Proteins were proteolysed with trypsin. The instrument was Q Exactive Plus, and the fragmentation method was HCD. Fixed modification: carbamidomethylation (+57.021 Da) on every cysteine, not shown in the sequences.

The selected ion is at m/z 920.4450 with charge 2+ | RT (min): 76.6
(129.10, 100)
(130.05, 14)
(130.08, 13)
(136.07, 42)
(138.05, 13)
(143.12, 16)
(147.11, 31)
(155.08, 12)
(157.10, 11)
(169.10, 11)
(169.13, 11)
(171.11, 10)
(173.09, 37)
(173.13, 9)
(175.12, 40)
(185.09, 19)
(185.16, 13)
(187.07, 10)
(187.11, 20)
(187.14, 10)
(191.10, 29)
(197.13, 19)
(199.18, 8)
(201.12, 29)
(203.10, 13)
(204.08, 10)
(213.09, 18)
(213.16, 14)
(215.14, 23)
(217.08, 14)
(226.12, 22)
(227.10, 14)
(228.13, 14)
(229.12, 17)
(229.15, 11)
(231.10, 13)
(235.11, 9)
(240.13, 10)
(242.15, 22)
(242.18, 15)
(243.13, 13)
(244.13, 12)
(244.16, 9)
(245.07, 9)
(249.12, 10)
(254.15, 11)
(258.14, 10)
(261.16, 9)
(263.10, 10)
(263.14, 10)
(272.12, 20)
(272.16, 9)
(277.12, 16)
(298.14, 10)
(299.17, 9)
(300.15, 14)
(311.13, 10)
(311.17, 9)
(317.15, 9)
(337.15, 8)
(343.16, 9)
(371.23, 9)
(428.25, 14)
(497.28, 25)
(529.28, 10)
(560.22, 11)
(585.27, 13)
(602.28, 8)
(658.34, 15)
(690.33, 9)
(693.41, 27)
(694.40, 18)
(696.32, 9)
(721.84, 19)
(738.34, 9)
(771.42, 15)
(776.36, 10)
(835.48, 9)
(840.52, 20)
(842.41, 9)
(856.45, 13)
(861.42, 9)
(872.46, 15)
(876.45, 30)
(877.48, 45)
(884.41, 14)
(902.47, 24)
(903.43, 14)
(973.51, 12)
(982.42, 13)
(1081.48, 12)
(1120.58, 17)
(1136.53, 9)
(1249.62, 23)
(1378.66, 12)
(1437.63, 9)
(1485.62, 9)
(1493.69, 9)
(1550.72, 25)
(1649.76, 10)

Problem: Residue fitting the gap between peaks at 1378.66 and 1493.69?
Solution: Taking the difference yields 115.03, in agreement with aspartate (D), residue mass 115.03.

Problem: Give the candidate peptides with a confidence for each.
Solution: IKEGLTETTFEEDGVAT 99%

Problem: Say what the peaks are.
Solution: 173.09: y2-H2O; 191.10: y2; 242.18: b2; 272.16: y3-H2O; 371.23: b3; 428.25: b4; 738.34: b13-H2O++; 771.42: b7; 872.46: b8; 973.51: b9; 1120.58: b10; 1249.62: b11; 1378.66: b12; 1493.69: b13; 1550.72: b14; 1649.76: b15

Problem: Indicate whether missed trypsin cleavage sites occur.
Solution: 1 missed, following K2.

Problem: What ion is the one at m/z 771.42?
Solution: m/z 771.42: b7, the first 7 residues (IKEGLTE), charge 1+.